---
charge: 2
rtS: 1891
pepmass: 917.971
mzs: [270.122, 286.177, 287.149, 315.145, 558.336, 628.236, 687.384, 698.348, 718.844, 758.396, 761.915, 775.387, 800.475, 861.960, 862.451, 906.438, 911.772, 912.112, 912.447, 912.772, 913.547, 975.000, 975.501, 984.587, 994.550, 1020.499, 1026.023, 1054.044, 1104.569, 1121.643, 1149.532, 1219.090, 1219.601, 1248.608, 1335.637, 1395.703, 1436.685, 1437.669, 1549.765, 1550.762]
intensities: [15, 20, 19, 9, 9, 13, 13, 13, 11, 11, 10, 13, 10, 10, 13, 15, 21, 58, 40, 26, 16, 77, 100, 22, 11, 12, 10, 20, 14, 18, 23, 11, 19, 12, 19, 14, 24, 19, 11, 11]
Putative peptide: TAILTSVEFDHADIFR
Certainty: 0.90
Calculated monoisotopic mass: 1833.9261 Da
Intensity explained: 21%
Bonds covered: 7 of 15
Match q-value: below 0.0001
Organism: Myxococcus xanthus
Order not fixed by the main ion series: T1-I3, F9-D10, H11-R16
Ions assigned:
  286.177 b3
  718.844 y12^2+
  758.396 y6
  775.387 y13^2+
  1020.499 y8
  1149.532 y9
  1248.608 y10
  1335.637 y11
  1436.685 y12
  1549.765 y13
  1550.762 y13 M+1
Probable second peptide in the scan: QWNDTGTPEAEGAC[Carbamidomethyl]LHALIEAQALR [z=3] - b2 315.145, y5 558.336, y6 687.384, y8 913.547, y9 984.587, y10 1121.643

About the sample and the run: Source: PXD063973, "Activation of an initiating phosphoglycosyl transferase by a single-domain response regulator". This one is from Myxococcus xanthus DK 1622. Proteins were subjected to digestion with trypsin. Acquired on Orbitrap Exploris 480 with HCD.